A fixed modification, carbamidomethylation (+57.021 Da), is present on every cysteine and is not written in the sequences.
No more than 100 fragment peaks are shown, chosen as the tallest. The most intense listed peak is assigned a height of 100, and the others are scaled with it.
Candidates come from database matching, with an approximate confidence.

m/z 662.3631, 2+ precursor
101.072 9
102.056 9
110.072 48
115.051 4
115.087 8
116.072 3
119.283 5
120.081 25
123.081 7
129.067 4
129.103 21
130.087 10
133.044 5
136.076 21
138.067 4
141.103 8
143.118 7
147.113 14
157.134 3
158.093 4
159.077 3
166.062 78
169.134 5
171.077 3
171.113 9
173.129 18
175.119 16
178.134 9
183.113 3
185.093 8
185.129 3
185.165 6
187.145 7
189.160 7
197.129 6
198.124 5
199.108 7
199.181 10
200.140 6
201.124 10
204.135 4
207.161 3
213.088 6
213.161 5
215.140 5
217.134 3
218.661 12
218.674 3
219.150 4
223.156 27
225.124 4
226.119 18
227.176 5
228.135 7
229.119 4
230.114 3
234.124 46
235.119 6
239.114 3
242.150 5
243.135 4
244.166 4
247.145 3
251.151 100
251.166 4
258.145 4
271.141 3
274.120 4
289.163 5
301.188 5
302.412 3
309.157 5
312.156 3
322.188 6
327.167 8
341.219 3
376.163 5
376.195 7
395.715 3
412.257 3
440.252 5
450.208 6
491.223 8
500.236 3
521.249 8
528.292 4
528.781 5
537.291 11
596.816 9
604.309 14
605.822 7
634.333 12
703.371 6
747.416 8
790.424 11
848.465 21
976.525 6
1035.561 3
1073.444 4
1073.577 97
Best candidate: IHPQTIIAGW[+31.9898]R
Confidence in the match: 0.90
PTMs: dioxidation on W10; Error: +1.6 ppm; Intensity explained: 41%; Organism: Homo sapiens; Stretches of unproven order: G9-W10
Peak annotations:
* 101.072 = imm(Q)
* 110.072 = imm(H)
* 158.093 = y1-NH3
* 175.119 = y1
* 223.156 = a2
* 242.150 = internal-IAG
* 251.151 = b2
* 289.163 = b5 2+
* 309.157 = y5-NH3 2+
* 327.167 = internal-PQT
* 376.163 = y2-NH3
* 440.252 = internal-PQTI
* 450.208 = y3
* 521.249 = y4
* 528.292 = y9-H2O 2+
* 528.781 = y9-NH3 2+
* 537.291 = y9 2+
* 596.816 = y10-H2O 2+
* 605.822 = y10 2+
* 634.333 = y5
* 747.416 = y6
* 848.465 = y7
* 976.525 = y8
* 1073.577 = y9

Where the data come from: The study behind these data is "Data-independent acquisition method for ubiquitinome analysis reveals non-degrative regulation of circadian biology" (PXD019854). The sample was taken from Homo sapiens. Sample conditions: strain: U2OS; material: cells; treatment: MG132 (proteasome inhibitor); dose: 10 µM; time: 4 h; medium: DMEM with 10% fetal bovine serum; extract: diGly (K-ε-GG) antibody enrichment; fraction: pool P1. Enzyme used for proteolysis: trypsin. Fragmentation: HCD; instrument: Q Exactive.